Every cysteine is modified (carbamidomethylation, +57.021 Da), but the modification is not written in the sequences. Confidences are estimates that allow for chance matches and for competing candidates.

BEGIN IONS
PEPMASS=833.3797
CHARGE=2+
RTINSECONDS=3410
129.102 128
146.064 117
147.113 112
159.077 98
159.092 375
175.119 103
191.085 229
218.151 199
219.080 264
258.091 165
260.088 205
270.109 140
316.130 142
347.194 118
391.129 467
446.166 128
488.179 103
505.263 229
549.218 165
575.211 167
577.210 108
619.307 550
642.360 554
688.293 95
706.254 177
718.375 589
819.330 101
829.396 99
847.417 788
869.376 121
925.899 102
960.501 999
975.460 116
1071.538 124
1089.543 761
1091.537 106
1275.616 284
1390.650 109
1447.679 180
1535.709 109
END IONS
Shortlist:
- MSGDWELEVNGTEAK	0.99
Calculated mass: 1664.7352 Da
Precursor error: +5.8 ppm
Explained intensity: 81%
Organism: Mus musculus
Identified fragments: y1-H2O = 129.10; y1 = 147.11; internal GT = 159.08; immonium W = 159.09; a2 = 191.09; y2 = 218.15; b2 = 219.08; b3-H2O = 258.09; internal SGD = 260.09; internal WE = 316.13; y3 = 347.19; b4 = 391.13; internal SGDW = 446.17; internal GDWE = 488.18; y5 = 505.26; a5 = 549.22; b5 = 577.21; y6 = 619.31; b6 = 706.25; y7 = 718.38; b7 = 819.33; y8 = 847.42; y9 = 960.50; y10-H2O = 1071.54; y10 = 1089.54; y11 = 1275.62; y12 = 1390.65; y13 = 1447.68

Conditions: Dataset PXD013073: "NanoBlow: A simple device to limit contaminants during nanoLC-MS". The sample was taken from Mus musculus. Conditions of this sample: material: brain tryptic digest; dose: 100 ng peptide injected. Digestion: trypsin. Instrument and fragmentation method: Q Exactive, HCD.